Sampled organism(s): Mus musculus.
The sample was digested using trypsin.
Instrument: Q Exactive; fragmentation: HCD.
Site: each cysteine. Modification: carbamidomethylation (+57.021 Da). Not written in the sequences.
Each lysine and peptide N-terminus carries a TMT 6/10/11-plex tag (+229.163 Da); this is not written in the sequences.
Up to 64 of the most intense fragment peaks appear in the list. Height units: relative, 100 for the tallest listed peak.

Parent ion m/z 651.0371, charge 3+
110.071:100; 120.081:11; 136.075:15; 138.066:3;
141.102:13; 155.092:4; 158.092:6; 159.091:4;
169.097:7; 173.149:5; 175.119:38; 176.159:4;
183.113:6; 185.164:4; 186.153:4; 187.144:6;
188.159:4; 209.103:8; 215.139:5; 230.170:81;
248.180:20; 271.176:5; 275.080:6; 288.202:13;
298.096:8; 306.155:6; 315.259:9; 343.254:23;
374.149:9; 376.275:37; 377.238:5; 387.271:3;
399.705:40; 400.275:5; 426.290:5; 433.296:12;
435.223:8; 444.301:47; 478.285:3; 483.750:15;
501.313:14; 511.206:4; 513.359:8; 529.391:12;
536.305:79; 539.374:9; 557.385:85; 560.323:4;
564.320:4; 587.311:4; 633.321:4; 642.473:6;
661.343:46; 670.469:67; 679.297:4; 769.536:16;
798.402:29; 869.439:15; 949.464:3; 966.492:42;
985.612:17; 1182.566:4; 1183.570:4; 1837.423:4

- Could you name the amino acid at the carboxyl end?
  R (arginine).

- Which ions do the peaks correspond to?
  110.07 -> imm. H | 141.10 -> int(PA-CO) | 158.09 -> y1-NH3 | 169.10 -> int(PA) | 175.12 -> y1 | 187.14 -> int(TI-CO) | 209.10 -> int(AH) | 215.14 -> int(TI) | 230.17 -> tag ion | 271.18 -> y2-NH3 | 275.08 -> int(CN) | 288.20 -> y2 | 298.10 -> int(HC) | 306.16 -> int(PAH) | 315.26 -> a1 | 343.25 -> b1 | 374.15 -> int(CNV) | 387.27 -> y3 | 399.71 -> y6^2+ | 426.29 -> b2-H2O | 435.22 -> y7^2+ | 444.30 -> b2 | 483.75 -> y8^2+ | 501.31 -> y4 | 511.21 -> int(HCNV) | 529.39 -> a3 | 539.37 -> b3-H2O | 557.39 -> b3 | 642.47 -> a4 | 661.34 -> y5 | 670.47 -> b4 | 679.30 -> int(PAHCNV) | 769.54 -> b5 | 798.40 -> y6 | 869.44 -> y7 | 949.46 -> y8-NH3 | 966.49 -> y8 | 985.61 -> b7 | 1182.57 -> y10 | 1183.57 -> y10 isotope

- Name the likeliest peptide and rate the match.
  LTIIVTDPAHCNVLR [firm]

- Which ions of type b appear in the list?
  b1, b2, b3, b4, b5 and b7.

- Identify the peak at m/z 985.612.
  mz=985.612; ion=b7; description=the first 7 residues (LTIIVTD), charge 1+

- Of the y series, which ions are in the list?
  y1, y2, y3, y4, y5, y6, y7, y8 and y10.

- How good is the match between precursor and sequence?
  Theoretical m/z = 651.0381, thus error = -1.5 ppm.